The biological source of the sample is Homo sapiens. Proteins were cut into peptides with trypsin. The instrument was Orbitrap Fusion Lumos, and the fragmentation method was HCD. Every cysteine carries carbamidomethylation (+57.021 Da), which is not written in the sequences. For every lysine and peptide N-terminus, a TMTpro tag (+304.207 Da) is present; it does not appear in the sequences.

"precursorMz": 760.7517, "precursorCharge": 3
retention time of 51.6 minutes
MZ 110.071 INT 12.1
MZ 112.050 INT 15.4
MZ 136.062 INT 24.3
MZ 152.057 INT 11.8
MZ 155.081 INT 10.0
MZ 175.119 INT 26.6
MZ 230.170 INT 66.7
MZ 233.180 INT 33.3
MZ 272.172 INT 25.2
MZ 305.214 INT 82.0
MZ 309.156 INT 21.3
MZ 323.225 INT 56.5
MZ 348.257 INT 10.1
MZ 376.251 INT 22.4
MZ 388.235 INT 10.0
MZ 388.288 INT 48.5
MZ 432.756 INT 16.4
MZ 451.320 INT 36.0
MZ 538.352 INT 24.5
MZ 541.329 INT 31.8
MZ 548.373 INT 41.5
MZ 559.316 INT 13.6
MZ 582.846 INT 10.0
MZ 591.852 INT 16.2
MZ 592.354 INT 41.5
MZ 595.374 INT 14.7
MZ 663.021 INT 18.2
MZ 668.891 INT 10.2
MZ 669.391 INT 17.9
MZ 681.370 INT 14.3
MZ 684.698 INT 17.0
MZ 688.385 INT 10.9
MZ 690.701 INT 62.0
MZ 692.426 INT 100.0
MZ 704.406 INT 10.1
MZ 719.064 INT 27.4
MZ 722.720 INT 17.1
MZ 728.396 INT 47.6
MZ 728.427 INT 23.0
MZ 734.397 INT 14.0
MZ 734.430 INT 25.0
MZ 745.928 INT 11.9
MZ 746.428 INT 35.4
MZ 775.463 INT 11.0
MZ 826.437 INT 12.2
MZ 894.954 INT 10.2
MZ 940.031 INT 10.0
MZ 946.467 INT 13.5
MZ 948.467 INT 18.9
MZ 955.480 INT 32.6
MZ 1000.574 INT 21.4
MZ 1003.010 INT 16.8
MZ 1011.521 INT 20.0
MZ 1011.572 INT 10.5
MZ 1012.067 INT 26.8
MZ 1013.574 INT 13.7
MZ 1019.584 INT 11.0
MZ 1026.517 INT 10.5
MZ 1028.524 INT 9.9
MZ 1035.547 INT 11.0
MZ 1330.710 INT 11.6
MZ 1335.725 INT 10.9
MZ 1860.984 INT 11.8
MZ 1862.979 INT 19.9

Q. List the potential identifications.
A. AKGSETPGAT(ph)PGSK
Certainty: 99%

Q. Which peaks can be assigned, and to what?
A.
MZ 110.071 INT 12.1 unassigned
MZ 112.050 INT 15.4 unassigned
MZ 136.062 INT 24.3 unassigned
MZ 152.057 INT 11.8 unassigned
MZ 155.081 INT 10.0 unassigned
MZ 175.119 INT 26.6 unassigned
MZ 230.170 INT 66.7 unassigned
MZ 233.180 INT 33.3 unassigned
MZ 272.172 INT 25.2 unassigned
MZ 305.214 INT 82.0 intact tag
MZ 309.156 INT 21.3 unassigned
MZ 323.225 INT 56.5 unassigned
MZ 348.257 INT 10.1 a1
MZ 376.251 INT 22.4 b1
MZ 388.235 INT 10.0 y5-H3PO4++
MZ 388.288 INT 48.5 unassigned
MZ 432.756 INT 16.4 unassigned
MZ 451.320 INT 36.0 y1
MZ 538.352 INT 24.5 y2
MZ 541.329 INT 31.8 b5++
MZ 548.373 INT 41.5 unassigned
MZ 559.316 INT 13.6 unassigned
MZ 582.846 INT 10.0 b6-H2O++
MZ 591.852 INT 16.2 b6++
MZ 592.354 INT 41.5 unassigned
MZ 595.374 INT 14.7 y3
MZ 663.021 INT 18.2 unassigned
MZ 668.891 INT 10.2 b8++
MZ 669.391 INT 17.9 unassigned
MZ 681.370 INT 14.3 unassigned
MZ 684.698 INT 17.0 unassigned
MZ 688.385 INT 10.9 unassigned
MZ 690.701 INT 62.0 unassigned
MZ 692.426 INT 100.0 y4
MZ 704.406 INT 10.1 b9++
MZ 719.064 INT 27.4 unassigned
MZ 722.720 INT 17.1 unassigned
MZ 728.396 INT 47.6 unassigned
MZ 728.427 INT 23.0 unassigned
MZ 734.397 INT 14.0 unassigned
MZ 734.430 INT 25.0 unassigned
MZ 745.928 INT 11.9 b10-H3PO4++
MZ 746.428 INT 35.4 unassigned
MZ 775.463 INT 11.0 y5-H3PO4
MZ 826.437 INT 12.2 unassigned
MZ 894.954 INT 10.2 unassigned
MZ 940.031 INT 10.0 unassigned
MZ 946.467 INT 13.5 unassigned
MZ 948.467 INT 18.9 unassigned
MZ 955.480 INT 32.6 unassigned
MZ 1000.574 INT 21.4 y8-H3PO4
MZ 1003.010 INT 16.8 unassigned
MZ 1011.521 INT 20.0 unassigned
MZ 1011.572 INT 10.5 unassigned
MZ 1012.067 INT 26.8 unassigned
MZ 1013.574 INT 13.7 unassigned
MZ 1019.584 INT 11.0 unassigned
MZ 1026.517 INT 10.5 unassigned
MZ 1028.524 INT 9.9 unassigned
MZ 1035.547 INT 11.0 unassigned
MZ 1330.710 INT 11.6 unassigned
MZ 1335.725 INT 10.9 unassigned
MZ 1860.984 INT 11.8 unassigned
MZ 1862.979 INT 19.9 unassigned

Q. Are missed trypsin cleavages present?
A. Missed cleavage count: 1; located after K2.

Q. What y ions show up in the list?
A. y1, y2, y3 and y4.